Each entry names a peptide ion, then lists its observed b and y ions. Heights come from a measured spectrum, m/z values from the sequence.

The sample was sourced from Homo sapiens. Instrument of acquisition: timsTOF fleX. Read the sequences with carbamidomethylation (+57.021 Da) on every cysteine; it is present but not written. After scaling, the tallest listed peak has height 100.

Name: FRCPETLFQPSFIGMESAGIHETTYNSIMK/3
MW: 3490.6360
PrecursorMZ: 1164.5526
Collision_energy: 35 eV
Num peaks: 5
592.312 35 y5
1157.048 100 y21 2+
1179.562 42 b9
1223.573 47 y10
1680.820 76 b14

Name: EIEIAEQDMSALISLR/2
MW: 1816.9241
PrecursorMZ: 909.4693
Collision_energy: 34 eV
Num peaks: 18
372.177 63 b3
375.235 97 y3
485.261 36 b4
488.319 100 y4
556.298 57 b5
601.403 88 y5
672.440 61 y6
685.340 12 b6
759.472 72 y7
813.399 87 b7
890.513 57 y8
928.426 31 b8
1005.540 96 y9
1133.598 31 y10
1262.641 59 y11
1330.620 51 b12
1333.678 55 y12
1443.704 52 b13

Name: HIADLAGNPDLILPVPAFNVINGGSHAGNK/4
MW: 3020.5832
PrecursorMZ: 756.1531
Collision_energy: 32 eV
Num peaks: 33
251.150 45 b2
396.704 42 b8 2+
421.199 70 y9 2+
502.743 63 b10 2+
526.273 18 y5
527.275 47 y11 2+
550.298 19 b5
559.285 89 b11 2+
613.305 28 y6
615.828 52 b12 2+
621.336 27 b6
657.831 25 y13 2+
670.327 38 y7
672.370 65 b13 2+
678.357 16 b7
727.348 41 y8
741.876 99 y15 2+
792.400 52 b8
839.937 100 y17 2+
841.391 45 y9
896.479 25 y18 2+
953.021 42 y19 2+
954.475 32 y10
1004.480 54 b10
1009.563 42 y20 2+
1053.544 28 y11
1117.564 36 b11
1167.587 21 y12
1230.648 39 b12
1314.655 26 y13
1343.732 31 b13
1385.692 30 y14
1482.745 10 y15